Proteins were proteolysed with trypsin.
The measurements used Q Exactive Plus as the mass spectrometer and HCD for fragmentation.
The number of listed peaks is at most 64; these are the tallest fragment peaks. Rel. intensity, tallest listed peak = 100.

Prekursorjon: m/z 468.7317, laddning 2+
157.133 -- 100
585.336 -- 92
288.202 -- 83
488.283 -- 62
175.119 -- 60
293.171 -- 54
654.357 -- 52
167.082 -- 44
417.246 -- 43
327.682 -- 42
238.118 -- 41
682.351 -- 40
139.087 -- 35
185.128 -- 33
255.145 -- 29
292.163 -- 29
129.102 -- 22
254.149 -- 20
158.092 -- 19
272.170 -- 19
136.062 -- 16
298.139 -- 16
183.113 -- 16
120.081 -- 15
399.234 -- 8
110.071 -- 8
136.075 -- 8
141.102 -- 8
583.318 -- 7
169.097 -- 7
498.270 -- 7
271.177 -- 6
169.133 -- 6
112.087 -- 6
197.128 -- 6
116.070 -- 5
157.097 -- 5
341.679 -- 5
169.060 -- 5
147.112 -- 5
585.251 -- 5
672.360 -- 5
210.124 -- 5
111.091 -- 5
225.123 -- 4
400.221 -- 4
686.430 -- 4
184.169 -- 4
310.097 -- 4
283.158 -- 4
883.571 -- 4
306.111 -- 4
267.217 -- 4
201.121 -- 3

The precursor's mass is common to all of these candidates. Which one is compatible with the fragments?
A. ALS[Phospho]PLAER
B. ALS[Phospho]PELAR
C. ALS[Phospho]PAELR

C = ALS[Phospho]PAELR. b and y ion matches: 5 for A, 5 for B and 7 for C.

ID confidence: near certain, 99%
Fragment assignments: y1+ at 175.119; y2+ at 288.202; y3+ at 417.246; y4+ at 488.283; y5+ at 585.336; y5++ at 293.171; b2+ at 185.128; y1-NH3+ at 158.092; y2-NH3+ at 271.177; y3-H2O+ at 399.234; y3-NH3+ at 400.221; y6-H3PO4+ at 654.357; y6-H3PO4++ at 327.682; b3-H3PO4+ at 254.149; a2+ at 157.133; int. PA-CO at 141.102; int. PA at 169.097; int. PAE at 298.139; immonium R-NH3 at 112.087